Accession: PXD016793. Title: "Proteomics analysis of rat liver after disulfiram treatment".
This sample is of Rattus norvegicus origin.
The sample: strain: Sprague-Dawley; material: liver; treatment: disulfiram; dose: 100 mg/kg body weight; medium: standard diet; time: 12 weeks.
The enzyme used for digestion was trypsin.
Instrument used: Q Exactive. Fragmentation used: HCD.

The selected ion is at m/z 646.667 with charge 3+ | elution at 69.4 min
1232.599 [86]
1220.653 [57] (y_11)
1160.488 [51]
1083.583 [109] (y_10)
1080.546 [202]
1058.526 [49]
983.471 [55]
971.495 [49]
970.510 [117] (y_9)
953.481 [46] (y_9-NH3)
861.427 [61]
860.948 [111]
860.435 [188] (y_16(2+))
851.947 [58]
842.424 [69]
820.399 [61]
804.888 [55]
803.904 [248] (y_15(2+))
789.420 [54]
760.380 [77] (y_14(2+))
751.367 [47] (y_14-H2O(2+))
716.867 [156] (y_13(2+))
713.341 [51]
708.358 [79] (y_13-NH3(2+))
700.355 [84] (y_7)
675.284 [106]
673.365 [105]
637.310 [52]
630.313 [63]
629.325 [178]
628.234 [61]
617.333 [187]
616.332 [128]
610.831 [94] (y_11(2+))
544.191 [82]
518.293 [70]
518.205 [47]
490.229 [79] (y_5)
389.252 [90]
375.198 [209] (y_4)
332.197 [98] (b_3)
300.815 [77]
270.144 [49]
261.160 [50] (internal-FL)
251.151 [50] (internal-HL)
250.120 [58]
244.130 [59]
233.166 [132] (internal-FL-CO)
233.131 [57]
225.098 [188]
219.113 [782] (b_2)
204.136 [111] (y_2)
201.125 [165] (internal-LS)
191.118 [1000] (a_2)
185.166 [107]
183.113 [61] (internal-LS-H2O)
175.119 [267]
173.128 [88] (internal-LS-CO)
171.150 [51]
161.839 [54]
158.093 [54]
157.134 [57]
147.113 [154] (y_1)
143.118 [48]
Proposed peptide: AFLSSPDHLNRPIN[Deamidated]GNGK (confidence 98%)
Chemical formula: C84H132N26O27; Calculated mass: 1936.9755 Da; Share of listed intensity explained: 56%; Cleavages seen: 12 of 17; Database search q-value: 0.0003; Measured neutral mass: 1936.979 Da